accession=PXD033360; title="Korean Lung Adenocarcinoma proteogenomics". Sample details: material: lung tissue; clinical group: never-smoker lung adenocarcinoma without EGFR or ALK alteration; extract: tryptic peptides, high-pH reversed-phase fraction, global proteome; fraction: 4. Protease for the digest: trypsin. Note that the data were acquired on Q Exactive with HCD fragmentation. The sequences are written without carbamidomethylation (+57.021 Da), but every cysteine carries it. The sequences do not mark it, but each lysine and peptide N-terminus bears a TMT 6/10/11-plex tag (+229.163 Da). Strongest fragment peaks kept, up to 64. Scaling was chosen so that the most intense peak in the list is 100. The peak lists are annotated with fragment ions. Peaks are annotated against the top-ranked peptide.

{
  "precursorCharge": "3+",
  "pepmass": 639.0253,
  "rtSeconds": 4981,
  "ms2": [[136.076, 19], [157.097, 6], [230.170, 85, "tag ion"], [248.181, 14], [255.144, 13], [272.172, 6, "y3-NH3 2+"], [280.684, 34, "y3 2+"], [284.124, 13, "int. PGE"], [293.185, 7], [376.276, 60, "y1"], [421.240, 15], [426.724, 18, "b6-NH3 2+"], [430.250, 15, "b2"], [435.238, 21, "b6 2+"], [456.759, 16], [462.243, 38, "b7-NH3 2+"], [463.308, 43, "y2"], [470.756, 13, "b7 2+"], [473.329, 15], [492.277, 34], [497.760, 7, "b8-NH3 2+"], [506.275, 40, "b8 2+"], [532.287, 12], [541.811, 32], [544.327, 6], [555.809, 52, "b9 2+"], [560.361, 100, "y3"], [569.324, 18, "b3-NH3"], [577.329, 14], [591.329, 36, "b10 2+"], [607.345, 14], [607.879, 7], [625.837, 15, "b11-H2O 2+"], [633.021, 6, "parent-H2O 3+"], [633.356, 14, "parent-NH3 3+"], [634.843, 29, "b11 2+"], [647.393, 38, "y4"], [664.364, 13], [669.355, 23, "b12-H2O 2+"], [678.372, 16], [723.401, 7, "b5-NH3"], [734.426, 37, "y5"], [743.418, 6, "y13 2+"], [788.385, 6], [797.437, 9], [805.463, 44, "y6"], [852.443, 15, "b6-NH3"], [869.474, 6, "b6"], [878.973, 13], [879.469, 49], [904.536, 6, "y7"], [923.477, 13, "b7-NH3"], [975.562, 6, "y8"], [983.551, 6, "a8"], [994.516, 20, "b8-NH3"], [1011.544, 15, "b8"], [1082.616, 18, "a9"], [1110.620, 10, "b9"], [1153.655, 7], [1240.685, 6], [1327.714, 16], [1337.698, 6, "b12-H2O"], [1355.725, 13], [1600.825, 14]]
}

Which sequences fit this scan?
AERPGEAAVASSPSK
Posterior probability: 99%
Also possible: none

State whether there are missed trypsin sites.
Zero missed sites.

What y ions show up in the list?
y1, y2, y3, y4, y5, y6, y7, y8 and y13.